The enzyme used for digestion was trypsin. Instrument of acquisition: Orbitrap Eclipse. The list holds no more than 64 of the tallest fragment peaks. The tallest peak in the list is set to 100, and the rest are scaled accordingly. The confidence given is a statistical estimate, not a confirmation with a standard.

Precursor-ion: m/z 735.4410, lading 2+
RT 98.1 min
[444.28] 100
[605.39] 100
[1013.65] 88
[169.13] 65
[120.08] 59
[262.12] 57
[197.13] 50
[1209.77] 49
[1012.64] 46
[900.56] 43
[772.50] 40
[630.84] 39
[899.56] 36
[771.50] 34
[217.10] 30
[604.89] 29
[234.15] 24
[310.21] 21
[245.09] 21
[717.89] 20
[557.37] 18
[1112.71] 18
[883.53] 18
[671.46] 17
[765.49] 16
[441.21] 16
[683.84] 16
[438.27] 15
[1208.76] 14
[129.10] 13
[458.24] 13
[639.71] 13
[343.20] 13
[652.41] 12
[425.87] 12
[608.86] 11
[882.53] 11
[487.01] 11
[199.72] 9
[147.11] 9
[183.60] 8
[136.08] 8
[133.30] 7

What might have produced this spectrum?
FNPVIQTLLPLSK, probability 99%

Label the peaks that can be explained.
m/z 120.08: F immonium
m/z 129.10: y1-H2O
m/z 147.11: y1
m/z 234.15: y2
m/z 245.09: b2-NH3
m/z 262.12: b2
m/z 310.21: int. PVI
m/z 343.20: int. IQT
m/z 438.27: int. PVIQ
m/z 441.21: b4-NH3
m/z 444.28: y4
m/z 458.24: b4
m/z 557.37: y5
m/z 604.89: y11²⁺
m/z 652.41: int. PVIQTL
m/z 771.50: y7
m/z 882.53: y8-NH3
m/z 899.56: y8
m/z 1012.64: y9
m/z 1208.76: y11

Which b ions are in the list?
b2 and b4.

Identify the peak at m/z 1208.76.
m/z 1208.76 is assigned as y11, that is, the last 11 residues (PVIQTLLPLSK), charge 1+.

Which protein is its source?
ATP synthase gamma chain, chloroplastic (KIW84_054941, A0A9D5AJ54, Pisum sativum), residues 214 to 226.